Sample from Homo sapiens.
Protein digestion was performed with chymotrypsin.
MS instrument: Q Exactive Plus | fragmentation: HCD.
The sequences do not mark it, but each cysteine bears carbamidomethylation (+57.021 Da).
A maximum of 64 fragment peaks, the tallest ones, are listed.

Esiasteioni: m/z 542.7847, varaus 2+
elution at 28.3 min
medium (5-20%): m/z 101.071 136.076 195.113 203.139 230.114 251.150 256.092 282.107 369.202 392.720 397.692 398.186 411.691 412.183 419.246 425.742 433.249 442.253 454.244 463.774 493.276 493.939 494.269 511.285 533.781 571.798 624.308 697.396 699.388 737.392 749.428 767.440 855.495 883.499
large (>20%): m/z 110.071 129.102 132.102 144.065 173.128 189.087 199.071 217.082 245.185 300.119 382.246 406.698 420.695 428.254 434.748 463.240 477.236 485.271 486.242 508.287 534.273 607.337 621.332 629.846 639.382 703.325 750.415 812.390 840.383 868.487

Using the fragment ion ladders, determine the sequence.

Converting the precursor at m/z 542.7847 (2+) to neutral mass gives 1083.555 Da.

Stepping through the y ions from the C-terminus, beginning from water plus a proton (19.018):
y1 132.102: +113.084 = L/I
y2 245.185: +113.083 = L/I
y3 382.246: +137.061 = H
y4 511.285: +129.039 = E
y5 639.382: +128.097 = K
y6 767.440: +128.058 = Q
y7 868.487: +101.047 = T
The last y ion falls 216.08 short of MH+, which corresponds to a gap that fits D + T, or E + S (order open)

b ladder from the N-terminus, baseline proton = 1.007:
b2 217.082: +216.075 = a gap that fits D + T, or E + S (order open)
b 703.325: +486.243 = a gap, not read here
b 840.383: +137.058 = H
How far from the last b ion to MH+ minus water? 226.17 = possibly L/I + L/I

Partial sequence: [216.075]TQKEHLL. Read L as L or I.

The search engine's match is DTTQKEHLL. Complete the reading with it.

216.075: DT, 216.075 by calculation
Whole peptide: calculated 1083.556 Da, measured 1083.555.

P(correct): 0.99
Matched peaks: 101.07 (imm Q), 110.07 (imm H), 132.10 (y1), 189.09 (a2), 199.07 (b2-H2O), 217.08 (b2), 230.11 (int(TQ)), 245.19 (y2), 251.15 (int(HL)), 300.12 (b3-H2O), 382.25 (y3), 411.69 (b7-H2O^2), 412.18 (b7-NH3^2), 420.70 (b7^2), 425.74 (y7-H2O^2), 434.75 (y7^2), 477.24 (b8^2), 485.27 (y8^2), 493.28 (y4-H2O), 508.29 (int(KEHL)), 511.29 (y4), 533.78 (p-H2O^2), 534.27 (p-NH3^2), 639.38 (y5), 703.33 (b6), 749.43 (y6-H2O), 750.42 (y6-NH3), 767.44 (y6), 812.39 (a7), 840.38 (b7), 868.49 (y7)